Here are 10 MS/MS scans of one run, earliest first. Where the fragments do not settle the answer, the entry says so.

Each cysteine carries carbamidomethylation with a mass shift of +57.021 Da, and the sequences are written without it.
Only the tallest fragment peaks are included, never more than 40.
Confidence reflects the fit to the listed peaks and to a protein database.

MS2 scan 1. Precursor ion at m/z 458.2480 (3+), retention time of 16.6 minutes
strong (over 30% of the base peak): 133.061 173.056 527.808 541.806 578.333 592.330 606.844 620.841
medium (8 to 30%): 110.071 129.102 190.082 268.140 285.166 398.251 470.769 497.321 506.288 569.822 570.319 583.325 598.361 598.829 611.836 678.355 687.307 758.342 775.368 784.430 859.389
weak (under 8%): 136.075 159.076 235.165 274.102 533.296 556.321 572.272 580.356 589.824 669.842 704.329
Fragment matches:
- y1+ +N, 133.061
- y2+ +G, 190.082
- y7+, 704.329
- y8+ +A, 775.368
- b2+ +QR, 285.166
- b3+ +I, 398.251
- b4+ +V, 497.321
- b5+ +T, 598.361
- b7+ +AD, 784.430
- b8++ +R, 470.769
- b9++ +A, 506.288
- b10++ +A, 541.806
- b11++ +T, 592.330
- b12++ +G, 620.841
- y2-NH3+, 173.056
- y3-NH3+, 274.102
- y6-NH3+, 572.272
- y7-NH3+, 687.307
- y8-NH3+, 758.342
- y9-NH3+, 859.389
- b2-NH3+, 268.140
- b5-H2O+, 580.356
- b10-NH3++, 533.296
- b11-H2O++, 583.325
- b12-H2O++, 611.836
- int TG, 159.076
Top hit: QRIVTADRAATGN
Match probability: 98%
Share of listed intensity explained: 70%
Bonds covered: 11 of 12

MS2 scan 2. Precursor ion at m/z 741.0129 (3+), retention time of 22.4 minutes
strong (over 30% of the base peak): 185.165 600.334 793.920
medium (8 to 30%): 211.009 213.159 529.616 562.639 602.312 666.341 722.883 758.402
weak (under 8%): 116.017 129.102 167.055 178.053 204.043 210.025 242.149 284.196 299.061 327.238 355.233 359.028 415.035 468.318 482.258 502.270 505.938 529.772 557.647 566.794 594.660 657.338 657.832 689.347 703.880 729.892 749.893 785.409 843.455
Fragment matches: -
Top hit: no peptide assigned

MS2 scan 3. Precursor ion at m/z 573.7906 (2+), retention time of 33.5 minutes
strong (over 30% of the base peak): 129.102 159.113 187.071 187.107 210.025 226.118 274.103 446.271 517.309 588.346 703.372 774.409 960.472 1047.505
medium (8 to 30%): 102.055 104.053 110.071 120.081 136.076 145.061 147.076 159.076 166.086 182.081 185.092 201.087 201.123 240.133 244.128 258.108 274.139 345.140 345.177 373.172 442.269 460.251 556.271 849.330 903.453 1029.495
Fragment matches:
- y4+, 446.271
- y5+ +A, 517.309
- y6+ +A, 588.346
- y7+ +D, 703.372
- y8+ +A, 774.409
- y9+ +E, 903.453
- y10+ +G, 960.472
- y11+ +S, 1047.505
- b2+ +VS, 187.107
- b3+ +G, 244.128
- b4+ +E, 373.172
- y11-H2O+, 1029.495
- b3-H2O+, 226.118
- a2+, 159.113
- a4+, 345.177
- int SG, 145.061
- int AS, 159.076
- int GE, 187.071
- int EA, 201.087
- int GEA, 258.108
- int SGE, 274.103
- int SGEA, 345.140
- E immonium, 102.055
Top hit: VSGEADAASRAL
Match probability: 99%
Share of listed intensity explained: 74%
Bonds covered: 8 of 11

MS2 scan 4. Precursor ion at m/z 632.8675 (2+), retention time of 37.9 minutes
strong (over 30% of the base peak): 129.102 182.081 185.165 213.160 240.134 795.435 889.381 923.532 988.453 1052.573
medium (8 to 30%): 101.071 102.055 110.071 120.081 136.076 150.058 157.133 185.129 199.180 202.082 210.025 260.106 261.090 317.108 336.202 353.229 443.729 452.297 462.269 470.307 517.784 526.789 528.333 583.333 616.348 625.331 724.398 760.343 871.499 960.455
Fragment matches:
- y1+ +Y, 182.081
- y5+, 625.331
- y6+ +V, 724.398
- y7+ +A, 795.435
- y8+ +K, 923.532
- y8++, 462.269
- y9+ +E, 1052.573
- y9++, 526.789
- y10++ +I, 583.333
- b2+ +VI, 213.160
- y9-H2O++, 517.784
- a2+, 185.165
- E immonium, 102.055
- Y immonium, 136.076
Top hit: VIEKAVRSSIY
Match probability: 99%
Share of listed intensity explained: 47%
Bonds covered: 7 of 10

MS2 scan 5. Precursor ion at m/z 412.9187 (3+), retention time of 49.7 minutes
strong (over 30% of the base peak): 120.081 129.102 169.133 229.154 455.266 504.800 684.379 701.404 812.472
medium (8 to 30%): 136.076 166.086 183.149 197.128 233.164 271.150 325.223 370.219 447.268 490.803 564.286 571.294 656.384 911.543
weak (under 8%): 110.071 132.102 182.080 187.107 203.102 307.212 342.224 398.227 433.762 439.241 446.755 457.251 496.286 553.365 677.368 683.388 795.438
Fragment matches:
- y1+ +L, 132.102
- y2+ +P, 229.154
- y5+ +KPV, 553.365
- b2+ +RN, 271.150
- b3+ +V, 370.219
- b4+ +S, 457.251
- b5+ +N, 571.294
- b6+ +L, 684.379
- b7+ +K, 812.472
- b8++ +P, 455.266
- b9++ +V, 504.800
- b4-H2O+, 439.241
- b7-NH3+, 795.438
- b7-NH3++, 398.227
- b8-NH3++, 446.755
- b9-NH3++, 496.286
- a3+, 342.224
- a6+, 656.384
- int PV-CO, 169.133
- int VS, 187.107
- int PV, 197.128
- int KPV, 325.223
Top hit: RNVSNLKPVPL
Match probability: 99%
Share of listed intensity explained: 64%
Bonds covered: 9 of 10

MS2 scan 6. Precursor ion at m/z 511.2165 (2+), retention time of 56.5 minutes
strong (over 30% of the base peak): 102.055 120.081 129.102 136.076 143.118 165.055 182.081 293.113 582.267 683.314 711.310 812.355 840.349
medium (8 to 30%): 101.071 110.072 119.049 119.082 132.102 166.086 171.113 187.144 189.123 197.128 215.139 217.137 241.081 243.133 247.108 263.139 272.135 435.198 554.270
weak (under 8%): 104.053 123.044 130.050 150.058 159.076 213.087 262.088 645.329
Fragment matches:
- y1+ +Y, 182.081
- b2+ +RD, 272.135
- b3+ +Y, 435.198
- b4+ +F, 582.267
- b5+ +E, 711.310
- b6+ +E, 840.349
- y2-H2O+, 293.113
- a4+, 554.270
- a5+, 683.314
- a6+, 812.355
- E immonium, 102.055
- F immonium, 120.081
- Y immonium, 136.076
Top hit: RDYFEEY
Match probability: 85%
Also possible: something else (15%)
Share of listed intensity explained: 60%
Bonds covered: 5 of 6

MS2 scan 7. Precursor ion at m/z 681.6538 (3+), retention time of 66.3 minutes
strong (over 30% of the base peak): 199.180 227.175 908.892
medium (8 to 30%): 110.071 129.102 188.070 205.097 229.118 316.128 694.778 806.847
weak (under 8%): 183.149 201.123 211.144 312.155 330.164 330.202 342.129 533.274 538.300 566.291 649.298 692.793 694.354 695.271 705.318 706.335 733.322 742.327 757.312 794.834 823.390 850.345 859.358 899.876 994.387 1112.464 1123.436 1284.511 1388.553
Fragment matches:
- y1+ +W, 205.097
- y4+ +KAE, 533.274
- y6+ +GD, 705.318
- y8+ +CE, 994.387
- y9+ +E, 1123.436
- y11+ +HQ, 1388.553
- y11++, 694.778
- y13++ +TV, 794.834
- y14++ +E, 859.358
- y15++ +V, 908.892
- b2+ +LI, 227.175
- y2-H2O+, 316.128
- y14-H2O++, 850.345
- a2+, 199.180
- int TV, 201.123
- int VE, 229.118
- int VET-H2O, 312.155
- int VET, 330.164
- H immonium, 110.071
Top hit: LIVETVHQECEGDKAEW
Match probability: 99%
Share of listed intensity explained: 67%
Bonds covered: 9 of 16

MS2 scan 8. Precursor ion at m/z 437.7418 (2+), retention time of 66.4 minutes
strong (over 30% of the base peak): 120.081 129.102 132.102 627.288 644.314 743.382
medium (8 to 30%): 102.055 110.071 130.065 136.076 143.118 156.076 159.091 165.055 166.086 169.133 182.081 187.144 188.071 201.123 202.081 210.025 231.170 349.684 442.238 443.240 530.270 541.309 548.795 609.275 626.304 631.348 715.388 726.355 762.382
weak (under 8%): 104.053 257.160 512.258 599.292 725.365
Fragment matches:
- y1+ +L, 132.102
- y2+ +V, 231.170
- b3+ +KGA, 257.160
- b4+ +W, 443.240
- b5+ +S, 530.270
- b6+ +N, 644.314
- b7+ +V, 743.382
- b5-H2O+, 512.258
- b6-H2O+, 626.304
- b6-NH3+, 627.288
- b7-H2O+, 725.365
- b7-NH3+, 726.355
- a7+, 715.388
- int SN, 202.081
- W immonium, 159.091
Top hit: KGAWSNVL
Match probability: 99%
Share of listed intensity explained: 49%
Bonds covered: 5 of 7

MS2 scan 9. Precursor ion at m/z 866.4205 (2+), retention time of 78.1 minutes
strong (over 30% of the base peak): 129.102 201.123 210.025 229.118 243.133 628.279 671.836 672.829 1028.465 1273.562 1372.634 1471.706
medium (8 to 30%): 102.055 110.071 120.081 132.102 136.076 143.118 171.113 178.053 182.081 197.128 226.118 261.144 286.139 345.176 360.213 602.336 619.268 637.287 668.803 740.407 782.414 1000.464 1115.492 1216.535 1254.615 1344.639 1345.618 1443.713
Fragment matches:
- y1+ +L, 132.102
- y2+ +E, 261.144
- y3+ +V, 360.213
- b2+ +GI, 171.113
- b3+ +D, 286.139
- b9+, 1028.465
- b10+ +S, 1115.492
- b11+ +T, 1216.535
- b12+ +G, 1273.562
- b12++, 637.287
- b13+ +V, 1372.634
- b14+ +V, 1471.706
- y2-H2O+, 243.133
- b12-H2O++, 628.279
- a2+, 143.118
- a9+, 1000.464
- a13+, 1344.639
- a14+, 1443.713
- int ID-CO, 201.123
- int ID, 229.118
- int VSTG, 345.176
- E immonium, 102.055
Top hit: GIDEDERNVSTGVVEL
Match probability: 99%
Share of listed intensity explained: 61%
Bonds covered: 9 of 15

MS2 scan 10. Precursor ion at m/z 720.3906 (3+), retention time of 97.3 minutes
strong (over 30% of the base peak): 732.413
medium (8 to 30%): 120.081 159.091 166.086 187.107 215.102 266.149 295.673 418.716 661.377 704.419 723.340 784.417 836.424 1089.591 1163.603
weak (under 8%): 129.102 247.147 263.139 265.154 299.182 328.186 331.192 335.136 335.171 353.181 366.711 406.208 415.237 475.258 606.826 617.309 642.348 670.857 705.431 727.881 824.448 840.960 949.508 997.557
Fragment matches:
- y1+ +F, 166.086
- y2+ +V, 265.154
- b3+ +RAA, 299.182
- b5++ +PP, 247.147
- b6++ +P, 295.673
- b7+ +A, 661.377
- b7++, 331.192
- b8+ +A, 732.413
- b8++, 366.711
- b9++ +P, 415.237
- b11+ +PA, 997.557
- b14++ +SAG, 606.826
- b15++ +A, 642.348
- b16++ +G, 670.857
- b17++ +N, 727.881
- b18++ +L, 784.417
- b19++ +L, 840.960
- a8+, 704.419
- int VD-CO, 187.107
- int VD, 215.102
- int APP, 266.149
- int LVD, 328.186
- int PPAS, 353.181
- F immonium, 120.081
Top hit: RAAPPPAAPPASAGAGNLLVDVF
Match probability: 99%
Share of listed intensity explained: 70%
Bonds covered: 15 of 22

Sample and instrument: Derived from Homo sapiens. Sample conditions: material: prefrontal cortex, sarkosyl-insoluble filament extract; clinical group: FTLD-TDP type C; extract: sarkosyl-insoluble, chymotrypsin digest; fraction: 1. The digest was prepared with chymotrypsin. Instrument used: Q Exactive Plus. Fragmentation used: HCD.